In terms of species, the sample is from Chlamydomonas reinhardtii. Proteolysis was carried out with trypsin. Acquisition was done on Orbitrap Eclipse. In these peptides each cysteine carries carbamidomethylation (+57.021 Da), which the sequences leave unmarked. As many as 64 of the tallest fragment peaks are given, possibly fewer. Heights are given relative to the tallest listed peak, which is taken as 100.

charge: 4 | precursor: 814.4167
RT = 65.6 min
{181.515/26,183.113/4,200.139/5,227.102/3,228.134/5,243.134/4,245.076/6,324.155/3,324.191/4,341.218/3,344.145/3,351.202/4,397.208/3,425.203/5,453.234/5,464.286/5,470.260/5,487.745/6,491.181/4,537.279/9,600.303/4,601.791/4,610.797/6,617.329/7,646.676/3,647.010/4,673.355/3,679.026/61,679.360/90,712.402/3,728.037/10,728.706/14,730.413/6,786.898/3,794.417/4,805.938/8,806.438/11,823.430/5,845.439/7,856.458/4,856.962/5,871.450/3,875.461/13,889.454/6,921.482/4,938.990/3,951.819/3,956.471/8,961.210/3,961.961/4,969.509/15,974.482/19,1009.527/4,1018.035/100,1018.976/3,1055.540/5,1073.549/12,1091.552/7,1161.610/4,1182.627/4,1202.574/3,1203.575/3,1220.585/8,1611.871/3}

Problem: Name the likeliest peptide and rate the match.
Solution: QVLEFIDEVM(ox)PPETPLAFGLHPNAEIGFK
Estimated probability: 99%
Competing matches: nothing close

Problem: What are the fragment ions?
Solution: 200.139 = a2; 227.102 = PE internal; 228.134 = b2; 243.134 = LE internal; 245.076 = DE internal; 324.155 = PPE internal; 324.191 = b3-NH3; 341.218 = b3; 344.145 = DEV internal; 351.202 = y3; 425.203 = PPET internal; 453.234 = b4-NH3; 464.286 = y4; 470.260 = b4; 491.181 = DEVM(ox) internal; 600.303 = b5-NH3; 617.329 = b5; 646.676 = y18 3+; 647.010 = y18 3+ isotope; 679.026 = y19 3+; 679.360 = y19 3+ isotope; 712.402 = b6-H2O; 728.037 = y20 3+; 730.413 = b6; 805.938 = y15 2+; 806.438 = y15 2+ isotope; 845.439 = b7; 856.458 = y16 2+; 856.962 = y16 2+ isotope; 875.461 = y8; 956.471 = b8-H2O; 969.509 = y18 2+; 974.482 = b8; 1009.527 = y19-NH3 2+; 1018.035 = y19 2+; 1055.540 = b9-H2O; 1073.549 = b9; 1091.552 = y20 2+; 1182.627 = y11; 1202.574 = b10-H2O; 1203.575 = b10-H2O isotope; 1220.585 = b10

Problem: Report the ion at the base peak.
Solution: The ion at m/z 1018.035 is y19 2+, corresponding to the last 19 residues (PPETPLAFGLHPNAEIGFK), charge 2+.